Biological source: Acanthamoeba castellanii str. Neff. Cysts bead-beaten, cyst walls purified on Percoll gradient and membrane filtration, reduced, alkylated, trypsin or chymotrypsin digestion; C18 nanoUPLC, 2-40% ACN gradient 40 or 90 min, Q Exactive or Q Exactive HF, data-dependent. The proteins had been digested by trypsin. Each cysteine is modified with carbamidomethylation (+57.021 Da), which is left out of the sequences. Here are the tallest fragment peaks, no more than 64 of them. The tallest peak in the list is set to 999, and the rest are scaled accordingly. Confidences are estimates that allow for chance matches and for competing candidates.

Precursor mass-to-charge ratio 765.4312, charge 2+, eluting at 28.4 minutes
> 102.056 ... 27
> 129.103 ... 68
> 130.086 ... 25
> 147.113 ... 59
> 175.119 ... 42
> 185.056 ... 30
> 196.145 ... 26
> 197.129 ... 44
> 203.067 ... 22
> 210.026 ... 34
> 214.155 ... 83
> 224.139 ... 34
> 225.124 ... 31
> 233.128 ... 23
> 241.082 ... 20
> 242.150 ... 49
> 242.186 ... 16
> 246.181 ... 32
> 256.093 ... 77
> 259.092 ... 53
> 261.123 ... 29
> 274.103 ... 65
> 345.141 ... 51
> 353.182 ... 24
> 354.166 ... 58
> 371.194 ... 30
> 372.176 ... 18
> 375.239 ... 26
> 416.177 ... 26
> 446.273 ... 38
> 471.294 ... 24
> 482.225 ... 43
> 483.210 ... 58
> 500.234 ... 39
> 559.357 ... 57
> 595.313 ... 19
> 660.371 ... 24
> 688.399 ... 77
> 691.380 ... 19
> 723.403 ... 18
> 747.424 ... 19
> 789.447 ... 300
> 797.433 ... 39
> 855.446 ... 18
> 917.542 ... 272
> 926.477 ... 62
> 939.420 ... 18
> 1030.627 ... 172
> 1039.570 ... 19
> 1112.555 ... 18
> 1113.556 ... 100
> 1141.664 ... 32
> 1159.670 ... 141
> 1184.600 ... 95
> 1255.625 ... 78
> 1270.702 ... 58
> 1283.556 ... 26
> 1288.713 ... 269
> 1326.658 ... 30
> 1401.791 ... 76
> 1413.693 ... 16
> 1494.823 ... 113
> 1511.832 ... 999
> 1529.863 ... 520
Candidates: {"QLEELKTELASLR": "99%"}
Modified residues: none
Calculated mass: 1528.8461 Da
Error: +1.2 ppm
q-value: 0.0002
Protein match: Ribosomal protein L35, putative (ACA1_068750, L8HFS1)
Residues the ladder does not order: S11-L12
Fragment assignments: immonium E 102.056, y1 175.119, a2 214.155, b2-H2O 224.139, b2-NH3 225.124, int. EE-H2O 241.082, b2 242.150, int. LK 242.186, int. EE 259.092, b3-H2O 353.182, b3-NH3 354.166, b3 371.194, int. LEE 372.176, y3 375.239, y4 446.273, b4-H2O 482.225, b4-NH3 483.210, b4 500.234, y5 559.357, b5-H2O 595.313, y6 688.399, b6-H2O 723.403, y7 789.447, y8 917.542, y9 1030.627, y10-H2O 1141.664, y10 1159.670, y11-H2O 1270.702, y11 1288.713, y12 1401.791, precursor 1529.863